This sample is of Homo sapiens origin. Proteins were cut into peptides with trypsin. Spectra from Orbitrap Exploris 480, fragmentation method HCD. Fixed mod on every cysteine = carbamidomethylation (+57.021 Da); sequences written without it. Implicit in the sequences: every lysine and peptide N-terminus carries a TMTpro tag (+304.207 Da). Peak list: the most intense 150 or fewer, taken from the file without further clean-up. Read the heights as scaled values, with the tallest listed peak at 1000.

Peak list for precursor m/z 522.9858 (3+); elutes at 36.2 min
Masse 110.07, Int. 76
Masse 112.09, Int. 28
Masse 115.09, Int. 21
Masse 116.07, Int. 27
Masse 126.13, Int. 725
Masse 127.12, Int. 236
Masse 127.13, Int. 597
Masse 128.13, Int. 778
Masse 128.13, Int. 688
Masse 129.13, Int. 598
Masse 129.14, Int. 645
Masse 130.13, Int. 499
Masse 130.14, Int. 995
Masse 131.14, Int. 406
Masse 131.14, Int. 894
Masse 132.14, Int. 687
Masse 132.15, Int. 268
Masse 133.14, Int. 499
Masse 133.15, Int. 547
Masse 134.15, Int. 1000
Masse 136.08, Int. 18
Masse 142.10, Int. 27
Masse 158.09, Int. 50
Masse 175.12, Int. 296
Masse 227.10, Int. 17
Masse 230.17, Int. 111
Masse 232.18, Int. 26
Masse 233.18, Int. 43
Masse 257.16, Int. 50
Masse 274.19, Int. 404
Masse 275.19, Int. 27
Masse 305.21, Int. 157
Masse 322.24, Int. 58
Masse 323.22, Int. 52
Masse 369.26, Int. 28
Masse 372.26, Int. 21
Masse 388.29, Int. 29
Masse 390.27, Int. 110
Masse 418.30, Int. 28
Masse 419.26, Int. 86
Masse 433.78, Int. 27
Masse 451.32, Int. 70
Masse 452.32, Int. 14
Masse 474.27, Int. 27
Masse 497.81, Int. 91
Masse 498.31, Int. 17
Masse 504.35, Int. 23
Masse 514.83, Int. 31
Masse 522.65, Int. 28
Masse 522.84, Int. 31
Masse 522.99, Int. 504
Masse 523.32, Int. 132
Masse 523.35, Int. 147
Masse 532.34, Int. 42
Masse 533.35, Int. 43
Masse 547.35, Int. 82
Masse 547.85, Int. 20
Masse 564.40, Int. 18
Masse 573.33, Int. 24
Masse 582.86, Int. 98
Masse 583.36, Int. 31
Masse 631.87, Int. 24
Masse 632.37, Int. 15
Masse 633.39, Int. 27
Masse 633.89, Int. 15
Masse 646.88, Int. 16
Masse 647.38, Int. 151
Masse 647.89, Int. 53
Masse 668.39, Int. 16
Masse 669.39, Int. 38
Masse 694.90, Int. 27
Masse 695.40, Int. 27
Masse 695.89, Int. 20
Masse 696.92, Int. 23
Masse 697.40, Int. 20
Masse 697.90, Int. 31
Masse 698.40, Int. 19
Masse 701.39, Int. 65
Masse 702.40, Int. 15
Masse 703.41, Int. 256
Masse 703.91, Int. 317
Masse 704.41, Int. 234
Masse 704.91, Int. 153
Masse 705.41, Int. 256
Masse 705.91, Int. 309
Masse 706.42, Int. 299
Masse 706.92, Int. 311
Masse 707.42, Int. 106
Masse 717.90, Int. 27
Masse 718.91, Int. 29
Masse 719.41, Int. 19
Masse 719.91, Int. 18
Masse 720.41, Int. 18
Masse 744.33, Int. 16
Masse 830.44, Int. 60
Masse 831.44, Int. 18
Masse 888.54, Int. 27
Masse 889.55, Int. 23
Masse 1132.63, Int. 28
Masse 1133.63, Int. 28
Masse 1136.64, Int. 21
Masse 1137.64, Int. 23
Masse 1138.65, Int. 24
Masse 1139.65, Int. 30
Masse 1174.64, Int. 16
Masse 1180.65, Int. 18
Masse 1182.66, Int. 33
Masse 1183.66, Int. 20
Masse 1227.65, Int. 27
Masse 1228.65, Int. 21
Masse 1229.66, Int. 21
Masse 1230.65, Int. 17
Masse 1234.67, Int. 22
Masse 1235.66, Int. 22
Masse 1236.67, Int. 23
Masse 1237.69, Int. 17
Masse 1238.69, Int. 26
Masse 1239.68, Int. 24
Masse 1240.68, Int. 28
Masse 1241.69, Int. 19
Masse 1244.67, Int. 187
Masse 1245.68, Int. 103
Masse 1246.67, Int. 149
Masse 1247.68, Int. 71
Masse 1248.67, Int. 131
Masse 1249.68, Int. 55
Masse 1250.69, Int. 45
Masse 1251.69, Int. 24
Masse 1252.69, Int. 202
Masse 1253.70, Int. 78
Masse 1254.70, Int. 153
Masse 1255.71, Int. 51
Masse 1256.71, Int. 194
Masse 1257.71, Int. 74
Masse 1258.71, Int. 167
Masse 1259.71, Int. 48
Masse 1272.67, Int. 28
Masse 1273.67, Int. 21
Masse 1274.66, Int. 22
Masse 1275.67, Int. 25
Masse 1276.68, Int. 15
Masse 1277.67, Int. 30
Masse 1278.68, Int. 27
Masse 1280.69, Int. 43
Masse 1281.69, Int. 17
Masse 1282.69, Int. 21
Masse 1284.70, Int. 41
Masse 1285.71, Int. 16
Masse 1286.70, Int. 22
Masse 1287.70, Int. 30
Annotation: 175.12 = y1, 274.19 = y2, 474.27 = y4, 573.33 = y5, 701.39 = y6, 830.44 = y7, 369.26 = b1++, 433.78 = b2++, 497.81 = b3++, 547.35 = b4++, 582.86 = b5++, 647.38 = b6++, 696.92 = b7++, 158.09 = y1-NH3, 257.16 = y2-NH3, 522.99 = p+++, 112.09 = imm(R-NH3), 305.21 = whole tag, 126.13 = tag reporter, 127.12 = tag reporter, 127.13 = tag reporter, 128.13 = tag reporter, 128.13 = tag reporter, 129.13 = tag reporter, 129.14 = tag reporter, 130.13 = tag reporter, 130.14 = tag reporter, 131.14 = tag reporter, 131.14 = tag reporter, 132.14 = tag reporter, 132.15 = tag reporter, 133.14 = tag reporter, 133.15 = tag reporter, 134.15 = tag reporter, 275.19 = y2 isotope, 498.31 = b3++ isotope, 523.32 = p+++ isotope, 547.85 = b4++ isotope, 583.36 = b5++ isotope, 647.89 = b6++ isotope, 702.40 = y6 isotope, 831.44 = y7 isotope
Candidate: KEQVAEVR, probability 99%
Modified residues: only the fixed ones
Chemical formula: C56[13C]14H121N15[15N]4O20
Calculated monoisotopic mass: 1565.9386 Da
Error: -2.0 ppm
Matched intensity: 66%
Bond coverage: 7 of 7
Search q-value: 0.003
Species: Homo sapiens
Precursor neutral mass: 1565.936 Da
Peptide ends: one end was not made by the enzyme